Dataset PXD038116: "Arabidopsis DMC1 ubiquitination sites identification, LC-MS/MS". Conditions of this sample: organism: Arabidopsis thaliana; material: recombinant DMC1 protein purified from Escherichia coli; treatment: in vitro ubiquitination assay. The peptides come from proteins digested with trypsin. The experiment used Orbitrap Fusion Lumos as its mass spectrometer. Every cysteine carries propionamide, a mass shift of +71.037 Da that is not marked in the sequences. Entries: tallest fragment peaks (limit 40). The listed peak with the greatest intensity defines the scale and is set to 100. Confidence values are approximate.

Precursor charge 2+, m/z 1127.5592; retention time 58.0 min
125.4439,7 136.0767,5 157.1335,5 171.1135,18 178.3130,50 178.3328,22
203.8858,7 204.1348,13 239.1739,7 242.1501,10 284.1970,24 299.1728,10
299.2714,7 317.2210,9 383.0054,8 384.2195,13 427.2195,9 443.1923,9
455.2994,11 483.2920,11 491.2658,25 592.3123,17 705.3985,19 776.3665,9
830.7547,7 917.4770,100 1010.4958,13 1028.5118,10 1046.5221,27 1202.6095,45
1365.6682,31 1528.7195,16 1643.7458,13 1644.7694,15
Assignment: VALAGAQDYYGVEPDLTCLGK (high)
Modifications: only the fixed ones | Molecular formula: C100H156N24O33S | Explained intensity: 69% | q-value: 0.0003 | Precursor neutral mass: 2253.104 Da | Order taken from the database: V1-A2, A4-A6, G11-V12, P14-D15, G20-K21
Ion assignments:
125.4439,7 [?] 136.0767,5 [imm Y] 157.1335,5 [?] 171.1135,18 [b(2)] 178.3130,50 [?] 178.3328,22 [?]
203.8858,7 [?] 204.1348,13 [y(2)] 239.1739,7 [?] 242.1501,10 [int(LAG)] 284.1970,24 [b(3)] 299.1728,10 [?]
299.2714,7 [?] 317.2210,9 [y(3)] 383.0054,8 [?] 384.2195,13 [?] 427.2195,9 [int(PDLT)] 443.1923,9 [?]
455.2994,11 [a(6)] 483.2920,11 [b(6)] 491.2658,25 [y(4)] 592.3123,17 [y(5)] 705.3985,19 [y(6)] 776.3665,9 [?]
830.7547,7 [?] 917.4770,100 [y(8)] 1010.4958,13 [?] 1028.5118,10 [y(9)-H2O] 1046.5221,27 [y(9)] 1202.6095,45 [y(11)]
1365.6682,31 [y(12)] 1528.7195,16 [y(13)] 1643.7458,13 [y(14)] 1644.7694,15 [?]